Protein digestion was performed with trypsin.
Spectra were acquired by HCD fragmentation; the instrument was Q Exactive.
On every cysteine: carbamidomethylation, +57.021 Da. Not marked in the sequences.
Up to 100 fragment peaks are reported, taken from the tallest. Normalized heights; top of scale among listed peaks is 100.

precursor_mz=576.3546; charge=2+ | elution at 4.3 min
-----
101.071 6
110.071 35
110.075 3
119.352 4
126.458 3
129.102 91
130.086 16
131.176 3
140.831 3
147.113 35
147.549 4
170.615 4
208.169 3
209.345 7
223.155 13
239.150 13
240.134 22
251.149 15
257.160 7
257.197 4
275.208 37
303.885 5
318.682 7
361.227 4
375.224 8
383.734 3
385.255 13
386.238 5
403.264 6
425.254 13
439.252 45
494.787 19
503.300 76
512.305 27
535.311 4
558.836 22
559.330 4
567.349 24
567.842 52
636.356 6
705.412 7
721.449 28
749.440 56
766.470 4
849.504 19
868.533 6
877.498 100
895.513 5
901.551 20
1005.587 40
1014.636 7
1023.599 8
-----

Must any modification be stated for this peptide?
No reportable modification.

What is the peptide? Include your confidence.
HLRQTIQKK
Assignment confidence: 99%
Not ruled out: none in contention

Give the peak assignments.
147.11 y1 | 275.21 y2 | 403.26 y3 | 901.55 y7 | 1014.64 y8 | 251.15 b2 | 535.31 b4 | 636.36 b5 | 318.68 b5++ | 749.44 b6 | 375.22 b6++ | 877.50 b7 | 439.25 b7++ | 1005.59 b8 | 503.30 b8++ | 129.10 y1-H2O | 130.09 y1-NH3 | 257.20 y2-H2O | 385.26 y3-H2O | 386.24 y3-NH3 | 494.79 b8-NH3++ | 223.16 a2 | 721.45 a6 | 849.50 a7 | 567.35 parent-H2O++ | 567.84 parent-NH3++ | 257.16 int. QK | 101.07 Q immonium | 110.07 H immonium

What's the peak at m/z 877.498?
At m/z 877.498 the ion is b7, which denotes the first 7 residues (HLRQTIQ), charge 1+.

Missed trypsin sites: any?
2, on the C-terminal side of R3 and K8.

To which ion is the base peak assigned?
For m/z 877.498, the assignment is b7: the first 7 residues (HLRQTIQ), charge 1+.